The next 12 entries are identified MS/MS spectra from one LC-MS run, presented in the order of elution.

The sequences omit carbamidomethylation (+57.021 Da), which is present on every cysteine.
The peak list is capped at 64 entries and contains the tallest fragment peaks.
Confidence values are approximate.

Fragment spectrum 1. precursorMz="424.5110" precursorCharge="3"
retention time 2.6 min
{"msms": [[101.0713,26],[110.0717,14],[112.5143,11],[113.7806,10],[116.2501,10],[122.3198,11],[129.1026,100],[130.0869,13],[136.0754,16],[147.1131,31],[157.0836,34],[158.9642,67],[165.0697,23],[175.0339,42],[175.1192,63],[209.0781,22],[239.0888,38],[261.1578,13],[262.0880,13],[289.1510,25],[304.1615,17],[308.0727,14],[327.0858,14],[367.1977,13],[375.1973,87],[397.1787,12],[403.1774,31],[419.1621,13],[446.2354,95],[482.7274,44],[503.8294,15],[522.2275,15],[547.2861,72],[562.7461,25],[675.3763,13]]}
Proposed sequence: M[Oxidation]CCEKTAAER (99%)
Peak labels:
- 175.1192: y1
- 304.1615: y2
- 308.0727: b2
- 375.1973: y3
- 403.1774: prec-CH4SO+++
- 446.2354: y4
- 482.7274: y8++
- 547.2861: y5
- 562.7461: y9++
- 675.3763: y6

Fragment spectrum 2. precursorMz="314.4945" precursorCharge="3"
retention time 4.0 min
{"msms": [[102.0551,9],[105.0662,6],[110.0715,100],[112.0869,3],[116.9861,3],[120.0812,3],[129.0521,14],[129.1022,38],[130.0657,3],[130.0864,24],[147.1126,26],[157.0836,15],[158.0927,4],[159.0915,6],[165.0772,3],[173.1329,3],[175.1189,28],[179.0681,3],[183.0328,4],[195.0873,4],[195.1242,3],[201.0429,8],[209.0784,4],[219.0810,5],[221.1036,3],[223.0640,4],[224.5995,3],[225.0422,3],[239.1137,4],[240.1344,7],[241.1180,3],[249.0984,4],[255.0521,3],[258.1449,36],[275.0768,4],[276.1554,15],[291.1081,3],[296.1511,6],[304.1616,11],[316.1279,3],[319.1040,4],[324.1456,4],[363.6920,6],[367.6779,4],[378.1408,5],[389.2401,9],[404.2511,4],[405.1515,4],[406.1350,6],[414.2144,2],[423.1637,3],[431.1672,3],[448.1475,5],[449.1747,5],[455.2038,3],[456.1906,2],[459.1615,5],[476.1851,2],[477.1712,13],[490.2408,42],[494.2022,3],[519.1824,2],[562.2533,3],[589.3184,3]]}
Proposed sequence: NTHEALEK (99%)
Peak labels:
- 102.0551: imm. E
- 110.0715: imm. H
- 129.1022: y1-H2O
- 130.0657: y2-NH3++
- 130.0864: y1-NH3
- 147.1126: y1
- 195.1242: y3++
- 258.1449: y2-H2O
- 276.1554: y2
- 363.6920: y6++
- 389.2401: y3
- 414.2144: y7++
- 589.3184: y5

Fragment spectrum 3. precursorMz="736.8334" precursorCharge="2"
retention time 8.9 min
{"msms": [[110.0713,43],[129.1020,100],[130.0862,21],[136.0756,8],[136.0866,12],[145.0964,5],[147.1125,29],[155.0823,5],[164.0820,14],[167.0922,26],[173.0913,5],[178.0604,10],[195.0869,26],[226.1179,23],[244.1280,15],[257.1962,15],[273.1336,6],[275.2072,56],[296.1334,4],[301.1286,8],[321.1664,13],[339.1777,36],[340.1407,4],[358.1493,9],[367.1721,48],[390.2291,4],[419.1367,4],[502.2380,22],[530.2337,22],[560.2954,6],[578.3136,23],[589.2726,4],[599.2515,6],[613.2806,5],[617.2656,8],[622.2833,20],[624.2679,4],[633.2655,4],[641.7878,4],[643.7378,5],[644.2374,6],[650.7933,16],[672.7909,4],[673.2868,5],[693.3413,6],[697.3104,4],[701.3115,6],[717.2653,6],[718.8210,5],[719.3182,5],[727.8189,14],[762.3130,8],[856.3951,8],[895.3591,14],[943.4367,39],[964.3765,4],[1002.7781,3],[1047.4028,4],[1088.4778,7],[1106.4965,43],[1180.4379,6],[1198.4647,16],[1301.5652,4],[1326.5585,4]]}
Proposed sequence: ATGHYSYDSTDKK (99%)
Peak labels:
- 110.0713: imm. H
- 129.1020: y1-H2O
- 130.0862: y1-NH3
- 136.0756: imm. Y
- 145.0964: a2
- 147.1125: y1
- 155.0823: b2-H2O
- 167.0922: GH-CO internal
- 173.0913: b2
- 195.0869: GH internal
- 244.1280: DK internal
- 257.1962: y2-H2O
- 273.1336: HY-CO internal
- 275.2072: y2
- 296.1334: TGH internal
- 301.1286: HY internal
- 339.1777: a4
- 358.1493: GHY internal
- 367.1721: b4
- 390.2291: y3
- 419.1367: DSTD internal
- 502.2380: a5
- 530.2337: b5
- 578.3136: y5
- 589.2726: a6
- 599.2515: b6-H2O
- 613.2806: y10-H2O++
- 617.2656: b6
- 622.2833: y10++
- 641.7878: y11-H2O++
- 650.7933: y11++
- 693.3413: y6
- 701.3115: y12++
- 762.3130: b7-H2O
- 856.3951: y7
- 895.3591: b8
- 943.4367: y8
- 964.3765: b9-H2O
- 1088.4778: y9-H2O
- 1106.4965: y9
- 1198.4647: b11
- 1326.5585: b12

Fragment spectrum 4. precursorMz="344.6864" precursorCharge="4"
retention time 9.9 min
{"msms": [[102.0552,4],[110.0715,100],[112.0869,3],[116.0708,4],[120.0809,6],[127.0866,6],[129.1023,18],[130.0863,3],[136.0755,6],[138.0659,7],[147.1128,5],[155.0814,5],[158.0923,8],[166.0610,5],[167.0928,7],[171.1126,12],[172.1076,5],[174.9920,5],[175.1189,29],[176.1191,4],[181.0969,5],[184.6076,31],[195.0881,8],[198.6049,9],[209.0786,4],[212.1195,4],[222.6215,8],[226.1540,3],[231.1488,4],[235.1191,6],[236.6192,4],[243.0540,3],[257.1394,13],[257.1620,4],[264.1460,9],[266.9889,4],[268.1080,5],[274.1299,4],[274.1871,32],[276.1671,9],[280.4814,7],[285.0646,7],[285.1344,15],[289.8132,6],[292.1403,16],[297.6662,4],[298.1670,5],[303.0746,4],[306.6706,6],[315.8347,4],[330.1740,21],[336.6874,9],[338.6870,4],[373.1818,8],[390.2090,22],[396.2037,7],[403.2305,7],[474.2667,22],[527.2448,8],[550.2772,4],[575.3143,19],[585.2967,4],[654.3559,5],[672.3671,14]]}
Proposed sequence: KFHPGHPTAEVR (99%)
Peak labels:
- 102.0552: imm. E
- 110.0715: imm. H
- 112.0869: imm. R-NH3
- 120.0809: imm. F
- 127.0866: PG-CO internal
- 155.0814: PG internal
- 158.0923: y1-NH3
- 167.0928: GH-CO internal
- 175.1189: y1
- 195.0881: GH internal
- 198.6049: b3-NH3++
- 235.1191: HP internal
- 257.1394: FH-CO internal
- 257.1620: y2-NH3
- 274.1871: y2
- 276.1671: b2
- 285.1344: FH internal
- 292.1403: HPG internal
- 336.6874: y6++
- 396.2037: b3-NH3
- 403.2305: y3
- 474.2667: y4
- 550.2772: b5-NH3
- 575.3143: y5
- 654.3559: y6-H2O
- 672.3671: y6

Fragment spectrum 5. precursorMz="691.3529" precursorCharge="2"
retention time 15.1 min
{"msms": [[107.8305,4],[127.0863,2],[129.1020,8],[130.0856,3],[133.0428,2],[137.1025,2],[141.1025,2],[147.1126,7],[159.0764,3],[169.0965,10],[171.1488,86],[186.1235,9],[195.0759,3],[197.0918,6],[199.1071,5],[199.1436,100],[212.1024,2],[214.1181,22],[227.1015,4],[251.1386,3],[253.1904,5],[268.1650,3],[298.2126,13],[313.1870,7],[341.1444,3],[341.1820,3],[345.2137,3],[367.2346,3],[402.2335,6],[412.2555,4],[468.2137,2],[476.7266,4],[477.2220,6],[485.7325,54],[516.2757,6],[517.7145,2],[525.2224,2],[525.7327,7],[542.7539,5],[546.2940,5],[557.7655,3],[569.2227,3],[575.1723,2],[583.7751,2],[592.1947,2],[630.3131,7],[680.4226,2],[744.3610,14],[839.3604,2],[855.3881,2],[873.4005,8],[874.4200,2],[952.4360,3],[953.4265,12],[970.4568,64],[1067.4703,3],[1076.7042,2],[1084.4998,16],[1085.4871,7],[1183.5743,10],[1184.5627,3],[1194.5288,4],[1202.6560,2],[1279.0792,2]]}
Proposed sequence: VVVNPENNNGPTK (90%)
Peak labels:
- 129.1020: y1-H2O
- 130.0856: y1-NH3
- 147.1126: y1
- 171.1488: a2
- 186.1235: VN-CO internal
- 199.1071: PT internal
- 199.1436: b2
- 212.1024: NP internal
- 214.1181: VN internal
- 227.1015: PE internal
- 298.2126: b3
- 313.1870: VVN internal
- 341.1444: NPE internal
- 345.2137: y3
- 402.2335: y4
- 412.2555: b4
- 476.7266: y9-H2O++
- 477.2220: y9-NH3++
- 485.7325: y9++
- 516.2757: y5
- 542.7539: y10++
- 583.7751: y11-NH3++
- 630.3131: y6
- 744.3610: y7
- 855.3881: y8-H2O
- 873.4005: y8
- 953.4265: y9-NH3
- 970.4568: y9
- 1067.4703: y10-NH3
- 1084.4998: y10
- 1183.5743: y11

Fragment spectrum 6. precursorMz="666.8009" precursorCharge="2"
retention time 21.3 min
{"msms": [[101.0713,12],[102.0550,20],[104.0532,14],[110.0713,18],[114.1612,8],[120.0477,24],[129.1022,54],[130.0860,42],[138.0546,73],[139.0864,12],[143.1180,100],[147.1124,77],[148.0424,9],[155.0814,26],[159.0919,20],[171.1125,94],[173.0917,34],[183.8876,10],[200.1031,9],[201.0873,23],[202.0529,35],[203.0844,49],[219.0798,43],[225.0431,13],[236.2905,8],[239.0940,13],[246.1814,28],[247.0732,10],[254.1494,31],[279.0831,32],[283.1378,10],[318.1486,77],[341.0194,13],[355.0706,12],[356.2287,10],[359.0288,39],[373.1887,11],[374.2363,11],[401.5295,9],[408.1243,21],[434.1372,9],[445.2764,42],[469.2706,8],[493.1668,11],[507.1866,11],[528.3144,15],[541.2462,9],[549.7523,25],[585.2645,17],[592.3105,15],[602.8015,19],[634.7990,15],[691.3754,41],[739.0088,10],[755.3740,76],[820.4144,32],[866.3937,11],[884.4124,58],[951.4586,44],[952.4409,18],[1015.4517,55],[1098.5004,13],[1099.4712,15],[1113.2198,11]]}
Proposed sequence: VAM[Oxidation]MEYM[Oxidation]AQVK (99%)
Peak labels:
- 101.0713: imm. Q
- 102.0550: imm. E
- 104.0532: imm. M
- 129.1022: y1-H2O
- 130.0860: y1-NH3
- 143.1180: a2
- 147.1124: y1
- 171.1125: b2
- 200.1031: AQ internal
- 219.0798: AM[Oxidation] internal
- 246.1814: y2
- 254.1494: b3-CH4SO
- 279.0831: M[Oxidation]M internal
- 318.1486: b3
- 356.2287: y3-H2O
- 374.2363: y3
- 408.1243: M[Oxidation]ME internal
- 445.2764: y4
- 528.3144: y5-CH4SO
- 592.3105: y5
- 634.7990: prec-CH4SO++
- 691.3754: y6-CH4SO
- 755.3740: y6
- 820.4144: y7-CH4SO
- 866.3937: y7-H2O
- 884.4124: y7
- 951.4586: y8-CH4SO
- 1015.4517: y8
- 1098.5004: y9-CH4SO

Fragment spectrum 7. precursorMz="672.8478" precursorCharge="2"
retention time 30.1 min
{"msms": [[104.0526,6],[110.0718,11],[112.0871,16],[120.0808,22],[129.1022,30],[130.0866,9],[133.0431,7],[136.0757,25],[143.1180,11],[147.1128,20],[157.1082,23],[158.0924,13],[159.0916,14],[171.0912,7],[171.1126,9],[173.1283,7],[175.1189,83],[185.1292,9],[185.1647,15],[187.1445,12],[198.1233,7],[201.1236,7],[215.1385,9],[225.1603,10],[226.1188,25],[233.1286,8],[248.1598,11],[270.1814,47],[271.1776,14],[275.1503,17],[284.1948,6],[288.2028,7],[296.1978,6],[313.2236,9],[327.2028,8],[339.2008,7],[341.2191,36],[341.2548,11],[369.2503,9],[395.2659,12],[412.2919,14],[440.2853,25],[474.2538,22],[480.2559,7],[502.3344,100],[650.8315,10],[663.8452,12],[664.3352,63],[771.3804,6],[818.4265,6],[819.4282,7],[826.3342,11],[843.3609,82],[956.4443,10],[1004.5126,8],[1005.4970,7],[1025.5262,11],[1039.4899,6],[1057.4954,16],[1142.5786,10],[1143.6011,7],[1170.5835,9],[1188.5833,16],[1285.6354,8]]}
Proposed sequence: RYSSSFDLTIR (99%)
Peak labels:
- 112.0871: imm. R-NH3
- 120.0808: imm. F
- 136.0757: imm. Y
- 157.1082: y1-H2O
- 158.0924: y1-NH3
- 175.1189: y1
- 187.1445: LT-CO internal
- 215.1385: LT internal
- 271.1776: y2-NH3
- 288.2028: y2
- 502.3344: y4
- 663.8452: prec-H2O++
- 664.3352: prec-NH3++
- 826.3342: b7-NH3
- 843.3609: b7
- 956.4443: b8
- 1025.5262: y9
- 1039.4899: b9-H2O
- 1057.4954: b9
- 1142.5786: a10
- 1170.5835: b10
- 1188.5833: y10

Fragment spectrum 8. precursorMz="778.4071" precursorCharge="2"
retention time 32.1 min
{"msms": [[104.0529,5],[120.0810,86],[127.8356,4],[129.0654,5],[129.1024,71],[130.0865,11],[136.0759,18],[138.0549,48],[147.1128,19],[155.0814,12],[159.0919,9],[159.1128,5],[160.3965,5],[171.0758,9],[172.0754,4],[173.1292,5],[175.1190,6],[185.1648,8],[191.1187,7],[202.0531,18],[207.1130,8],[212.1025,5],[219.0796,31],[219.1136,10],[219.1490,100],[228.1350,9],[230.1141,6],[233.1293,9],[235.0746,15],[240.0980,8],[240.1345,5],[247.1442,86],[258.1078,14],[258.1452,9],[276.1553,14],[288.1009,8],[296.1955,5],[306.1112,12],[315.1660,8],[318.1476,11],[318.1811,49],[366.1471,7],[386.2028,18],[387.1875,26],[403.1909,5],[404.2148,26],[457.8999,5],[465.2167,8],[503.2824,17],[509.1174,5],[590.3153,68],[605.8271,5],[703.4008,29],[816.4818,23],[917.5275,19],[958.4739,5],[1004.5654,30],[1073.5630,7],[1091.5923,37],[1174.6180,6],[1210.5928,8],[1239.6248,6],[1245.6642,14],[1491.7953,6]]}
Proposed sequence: VFAM[Oxidation]SSTLISVQEK (99%)
Peak labels:
- 104.0529: imm. M
- 120.0810: imm. F
- 129.1024: y1-H2O
- 130.0865: y1-NH3
- 147.1128: y1
- 191.1187: FA-CO internal
- 219.0796: AM[Oxidation] internal
- 219.1136: FA internal
- 219.1490: a2
- 228.1350: VQ internal
- 230.1141: QE-CO internal
- 235.0746: M[Oxidation]S internal
- 240.0980: QE-H2O internal
- 247.1442: b2
- 258.1078: QE internal
- 258.1452: y2-H2O
- 276.1553: y2
- 288.1009: AM[Oxidation]S-H2O internal
- 306.1112: AM[Oxidation]S internal
- 315.1660: SVQ internal
- 318.1811: b3
- 366.1471: FAM[Oxidation] internal
- 386.2028: y3-H2O
- 387.1875: y3-NH3
- 404.2148: y3
- 465.2167: b4
- 503.2824: y4
- 590.3153: y5
- 703.4008: y6
- 816.4818: y7
- 917.5275: y8
- 1004.5654: y9
- 1091.5923: y10
- 1245.6642: y12-CH4SO

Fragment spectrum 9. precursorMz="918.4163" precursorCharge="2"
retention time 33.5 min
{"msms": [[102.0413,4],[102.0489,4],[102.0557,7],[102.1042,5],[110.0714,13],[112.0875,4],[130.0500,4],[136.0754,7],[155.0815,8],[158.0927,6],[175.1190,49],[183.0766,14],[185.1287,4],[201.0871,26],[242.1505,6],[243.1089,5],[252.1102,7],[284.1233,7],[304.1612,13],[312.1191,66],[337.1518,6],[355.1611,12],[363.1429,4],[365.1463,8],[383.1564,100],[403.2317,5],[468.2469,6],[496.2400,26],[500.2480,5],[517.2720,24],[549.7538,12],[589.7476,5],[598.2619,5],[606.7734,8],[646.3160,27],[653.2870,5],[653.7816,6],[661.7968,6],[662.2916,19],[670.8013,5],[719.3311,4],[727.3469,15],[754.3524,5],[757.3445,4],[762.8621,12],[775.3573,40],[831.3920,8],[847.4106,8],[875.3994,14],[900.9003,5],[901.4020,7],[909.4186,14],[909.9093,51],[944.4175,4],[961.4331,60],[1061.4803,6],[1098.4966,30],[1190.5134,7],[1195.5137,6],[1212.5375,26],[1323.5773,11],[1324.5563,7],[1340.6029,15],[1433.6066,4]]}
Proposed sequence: [Gln->pyro-Glu]-QAEALQNHWEENVER (99%)
Peak labels:
- 102.0557: imm. E
- 110.0714: imm. H
- 112.0875: imm. R-NH3
- 155.0815: a2
- 158.0927: y1-NH3
- 175.1190: y1
- 183.0766: b2
- 185.1287: AL internal
- 201.0871: AE internal
- 242.1505: LQ internal
- 243.1089: QN internal
- 252.1102: NH internal
- 284.1233: a3
- 304.1612: y2
- 312.1191: b3
- 355.1611: a4
- 365.1463: b4-H2O
- 383.1564: b4
- 403.2317: y3
- 468.2469: a5
- 496.2400: b5
- 500.2480: y4-NH3
- 517.2720: y4
- 549.7538: y8++
- 598.2619: y9-NH3++
- 606.7734: y9++
- 646.3160: y5
- 661.7968: y10-H2O++
- 662.2916: y10-NH3++
- 670.8013: y10++
- 727.3469: y11++
- 754.3524: y12-NH3++
- 757.3445: y6-H2O
- 762.8621: y12++
- 775.3573: y6
- 847.4106: a8
- 875.3994: b8
- 909.4186: prec-H2O++
- 909.9093: prec-NH3++
- 944.4175: y7-NH3
- 961.4331: y7
- 1061.4803: b9
- 1098.4966: y8
- 1190.5134: b10
- 1195.5137: y9-NH3
- 1212.5375: y9
- 1323.5773: y10-NH3
- 1340.6029: y10
- 1433.6066: b12

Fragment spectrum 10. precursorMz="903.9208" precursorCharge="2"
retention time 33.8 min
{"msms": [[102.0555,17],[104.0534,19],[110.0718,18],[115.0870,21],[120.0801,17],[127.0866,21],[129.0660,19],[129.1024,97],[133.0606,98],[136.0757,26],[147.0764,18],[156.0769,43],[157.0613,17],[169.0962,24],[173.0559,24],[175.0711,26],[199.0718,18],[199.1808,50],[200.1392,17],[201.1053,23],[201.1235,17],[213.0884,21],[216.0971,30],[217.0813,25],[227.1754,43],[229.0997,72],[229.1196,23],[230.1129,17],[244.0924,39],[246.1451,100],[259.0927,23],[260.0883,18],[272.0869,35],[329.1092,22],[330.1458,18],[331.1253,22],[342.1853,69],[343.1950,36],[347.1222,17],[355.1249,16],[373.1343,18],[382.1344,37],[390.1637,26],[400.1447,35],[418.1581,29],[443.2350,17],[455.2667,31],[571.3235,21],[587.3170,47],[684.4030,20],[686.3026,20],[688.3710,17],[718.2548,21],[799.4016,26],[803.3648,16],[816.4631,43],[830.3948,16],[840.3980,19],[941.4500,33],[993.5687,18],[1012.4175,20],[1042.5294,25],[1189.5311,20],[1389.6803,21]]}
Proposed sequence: SSDGASEEEVKTPMLLN (99%)
Peak labels:
- 102.0555: imm. E
- 104.0534: imm. M
- 133.0606: y1
- 147.0764: a2
- 157.0613: b2-H2O
- 175.0711: b2
- 216.0971: GAS internal
- 229.1196: y2-NH3
- 244.0924: DGA internal
- 246.1451: y2
- 260.0883: SDG internal
- 272.0869: b3-H2O
- 329.1092: b4-H2O
- 330.1458: TPM internal
- 331.1253: SDGA internal
- 342.1853: PML internal
- 347.1222: b4
- 390.1637: a5
- 400.1447: b5-H2O
- 418.1581: b5
- 443.2350: TPML internal
- 455.2667: PMLL internal
- 587.3170: y5
- 688.3710: y6
- 816.4631: y7
- 1389.6803: y12

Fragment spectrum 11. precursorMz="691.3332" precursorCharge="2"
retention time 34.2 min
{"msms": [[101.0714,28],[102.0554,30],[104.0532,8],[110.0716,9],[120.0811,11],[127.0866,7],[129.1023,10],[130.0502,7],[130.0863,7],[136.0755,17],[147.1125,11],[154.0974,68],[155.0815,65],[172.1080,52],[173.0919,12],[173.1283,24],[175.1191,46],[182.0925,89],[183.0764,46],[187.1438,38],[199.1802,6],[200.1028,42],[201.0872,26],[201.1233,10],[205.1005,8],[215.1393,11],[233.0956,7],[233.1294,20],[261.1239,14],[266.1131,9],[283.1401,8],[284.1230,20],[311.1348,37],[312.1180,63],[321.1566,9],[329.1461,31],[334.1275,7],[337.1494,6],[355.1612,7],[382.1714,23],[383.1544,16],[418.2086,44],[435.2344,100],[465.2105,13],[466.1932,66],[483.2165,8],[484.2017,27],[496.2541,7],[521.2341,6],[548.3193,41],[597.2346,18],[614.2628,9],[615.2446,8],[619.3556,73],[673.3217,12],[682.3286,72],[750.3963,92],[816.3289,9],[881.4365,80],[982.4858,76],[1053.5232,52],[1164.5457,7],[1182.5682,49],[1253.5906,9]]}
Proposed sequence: QAEATMMALPYR (99%)
Peak labels:
- 101.0714: a1
- 102.0554: imm. E
- 104.0532: imm. M
- 136.0755: imm. Y
- 155.0815: AT-H2O internal
- 172.1080: a2
- 173.0919: AT internal
- 175.1191: y1
- 182.0925: b2-H2O
- 183.0764: b2-NH3
- 200.1028: b2
- 201.0872: AE internal
- 205.1005: TM-CO internal
- 233.0956: TM internal
- 233.1294: PY-CO internal
- 261.1239: PY internal
- 311.1348: b3-H2O
- 312.1180: b3-NH3
- 321.1566: y2-NH3
- 329.1461: b3
- 334.1275: MMA internal
- 382.1714: b4-H2O
- 383.1544: b4-NH3
- 418.2086: y3-NH3
- 435.2344: y3
- 483.2165: b5-H2O
- 484.2017: b5-NH3
- 548.3193: y4
- 614.2628: b6-H2O
- 615.2446: b6-NH3
- 619.3556: y5
- 682.3286: prec-H2O++
- 750.3963: y6
- 881.4365: y7
- 982.4858: y8
- 1053.5232: y9
- 1164.5457: y10-H2O
- 1182.5682: y10
- 1253.5906: y11

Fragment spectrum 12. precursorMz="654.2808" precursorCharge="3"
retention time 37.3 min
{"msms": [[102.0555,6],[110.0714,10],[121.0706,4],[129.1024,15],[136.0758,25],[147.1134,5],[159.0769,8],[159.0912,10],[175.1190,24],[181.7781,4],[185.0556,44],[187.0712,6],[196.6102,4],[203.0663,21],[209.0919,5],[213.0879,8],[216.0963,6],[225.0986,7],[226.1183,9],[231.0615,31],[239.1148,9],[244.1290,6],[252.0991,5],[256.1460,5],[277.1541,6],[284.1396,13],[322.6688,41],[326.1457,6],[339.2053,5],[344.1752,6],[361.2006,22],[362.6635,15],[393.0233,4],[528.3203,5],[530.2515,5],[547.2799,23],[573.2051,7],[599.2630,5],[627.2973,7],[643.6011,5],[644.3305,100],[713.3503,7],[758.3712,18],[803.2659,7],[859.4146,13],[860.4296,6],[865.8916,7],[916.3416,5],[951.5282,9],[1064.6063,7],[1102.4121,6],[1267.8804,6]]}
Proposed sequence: DDSCSHTLGETNPWWR (99%)
Peak labels:
- 102.0555: imm. E
- 110.0714: imm. H
- 159.0769: GE-CO internal
- 159.0912: imm. W
- 175.1190: y1
- 187.0712: GE internal
- 203.0663: a2
- 216.0963: TN internal
- 225.0986: SH internal
- 231.0615: b2
- 239.1148: HT internal
- 256.1460: PW-CO internal
- 284.1396: PW internal
- 322.6688: y4++
- 326.1457: SHT internal
- 344.1752: y2-NH3
- 361.2006: y2
- 530.2515: y3-NH3
- 547.2799: y3
- 627.2973: y4-NH3
- 644.3305: y4
- 758.3712: y5
- 803.2659: b7
- 859.4146: y6
- 865.8916: y14++
- 916.3416: b8
- 1102.4121: b10

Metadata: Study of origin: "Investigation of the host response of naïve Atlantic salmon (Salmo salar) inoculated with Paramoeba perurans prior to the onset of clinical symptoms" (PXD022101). Taxon: Salmo salar. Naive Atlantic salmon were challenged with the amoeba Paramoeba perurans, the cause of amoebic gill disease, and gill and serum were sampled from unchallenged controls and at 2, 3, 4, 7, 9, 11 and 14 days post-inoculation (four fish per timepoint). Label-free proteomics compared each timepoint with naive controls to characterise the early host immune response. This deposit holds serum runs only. Experimental condition: material: blood serum. Digestion protease: trypsin. Fragmentation by HCD; spectra measured on Q Exactive.